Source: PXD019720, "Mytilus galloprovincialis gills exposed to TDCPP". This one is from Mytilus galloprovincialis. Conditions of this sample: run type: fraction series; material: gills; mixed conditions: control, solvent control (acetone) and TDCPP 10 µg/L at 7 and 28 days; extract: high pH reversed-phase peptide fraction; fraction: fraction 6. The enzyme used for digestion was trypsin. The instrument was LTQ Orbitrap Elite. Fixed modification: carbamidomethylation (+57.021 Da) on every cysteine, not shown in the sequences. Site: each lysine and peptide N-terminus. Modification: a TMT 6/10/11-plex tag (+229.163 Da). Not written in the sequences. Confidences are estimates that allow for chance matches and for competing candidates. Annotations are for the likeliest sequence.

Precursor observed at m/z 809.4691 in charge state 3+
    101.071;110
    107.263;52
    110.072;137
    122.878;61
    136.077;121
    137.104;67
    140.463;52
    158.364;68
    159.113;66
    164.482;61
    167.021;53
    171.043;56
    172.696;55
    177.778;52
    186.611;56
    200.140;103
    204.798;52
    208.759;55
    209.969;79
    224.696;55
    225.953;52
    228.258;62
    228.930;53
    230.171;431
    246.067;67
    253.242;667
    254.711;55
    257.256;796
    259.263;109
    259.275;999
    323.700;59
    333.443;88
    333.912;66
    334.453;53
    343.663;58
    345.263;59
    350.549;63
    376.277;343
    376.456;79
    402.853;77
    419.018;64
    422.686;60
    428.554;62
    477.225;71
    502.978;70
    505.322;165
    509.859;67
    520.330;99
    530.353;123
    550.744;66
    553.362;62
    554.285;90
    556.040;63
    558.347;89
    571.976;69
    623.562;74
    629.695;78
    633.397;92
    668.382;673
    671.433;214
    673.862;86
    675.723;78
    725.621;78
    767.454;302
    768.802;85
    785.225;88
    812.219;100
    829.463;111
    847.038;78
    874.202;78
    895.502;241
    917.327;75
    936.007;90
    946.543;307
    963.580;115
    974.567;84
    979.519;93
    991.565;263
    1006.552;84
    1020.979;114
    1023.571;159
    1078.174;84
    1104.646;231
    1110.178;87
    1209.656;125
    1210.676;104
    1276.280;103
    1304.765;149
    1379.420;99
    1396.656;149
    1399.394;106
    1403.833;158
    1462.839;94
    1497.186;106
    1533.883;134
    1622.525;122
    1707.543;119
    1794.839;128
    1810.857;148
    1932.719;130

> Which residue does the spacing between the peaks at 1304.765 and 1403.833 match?
Spacing 99.068 -> valine (V), residue mass 99.068.

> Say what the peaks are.
y_1 = 376.28, y_2 = 505.32, y_3 = 668.38, y_4 = 767.45, y_5 = 895.50, y_6 = 1023.57, y_8 = 1209.66, b_5 = 991.57, b_6 = 1104.65, b_8 = 1304.77, b_9 = 1403.83, y_6-NH3 = 1006.55, immonium Q = 101.07, immonium Y = 136.08, tag ion = 230.17

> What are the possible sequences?
KMSGEILSVQQVYEK
Match probability: 99%
Probably mixed in: TNIIPTIDGSK (2+, m/z 808.98): y_3 = 520.33, b_3 = 558.35, b_4 = 671.43, y_7 = 946.54